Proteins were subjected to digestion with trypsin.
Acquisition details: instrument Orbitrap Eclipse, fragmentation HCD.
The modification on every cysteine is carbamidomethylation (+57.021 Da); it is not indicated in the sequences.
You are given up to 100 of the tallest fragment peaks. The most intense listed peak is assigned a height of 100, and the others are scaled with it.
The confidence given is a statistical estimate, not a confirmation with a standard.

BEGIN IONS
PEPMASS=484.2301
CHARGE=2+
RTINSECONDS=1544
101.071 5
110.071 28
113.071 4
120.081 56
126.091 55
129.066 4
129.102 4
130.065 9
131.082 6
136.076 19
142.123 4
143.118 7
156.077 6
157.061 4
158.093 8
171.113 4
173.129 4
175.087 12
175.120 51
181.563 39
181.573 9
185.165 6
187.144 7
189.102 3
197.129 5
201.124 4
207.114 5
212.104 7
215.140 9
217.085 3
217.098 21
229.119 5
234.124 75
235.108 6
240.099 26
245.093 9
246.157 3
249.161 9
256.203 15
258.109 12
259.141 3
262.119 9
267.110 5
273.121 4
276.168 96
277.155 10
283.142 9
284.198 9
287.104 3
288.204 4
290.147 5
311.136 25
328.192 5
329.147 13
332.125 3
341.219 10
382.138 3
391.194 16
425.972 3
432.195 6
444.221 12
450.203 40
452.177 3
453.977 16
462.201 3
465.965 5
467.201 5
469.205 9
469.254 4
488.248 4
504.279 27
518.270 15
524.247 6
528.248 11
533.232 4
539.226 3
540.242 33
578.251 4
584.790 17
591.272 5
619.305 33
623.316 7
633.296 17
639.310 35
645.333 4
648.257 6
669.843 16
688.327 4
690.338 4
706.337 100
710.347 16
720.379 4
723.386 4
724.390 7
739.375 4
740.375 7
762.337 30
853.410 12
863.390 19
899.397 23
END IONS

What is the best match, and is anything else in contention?
NFSDIDTR
Estimated probability: 99%

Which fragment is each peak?
imm(F)	120.081
y(1)-NH3	158.093
y(1)	175.120
a(2)	234.124
b(2)-NH3	245.093
y(2)-NH3	259.141
b(2)	262.119
y(2)	276.168
b(3)-NH3	332.125
y(3)	391.194
y(4)	504.279
y(5)	619.305
y(6)-H2O	688.327
y(6)	706.337
y(7)	853.410

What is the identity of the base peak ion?
m/z 706.337, ion y(6), the last 6 residues (SDIDTR), charge 1+.

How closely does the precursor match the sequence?
The mass error is +5.1 ppm, as the calculated m/z is 484.2276.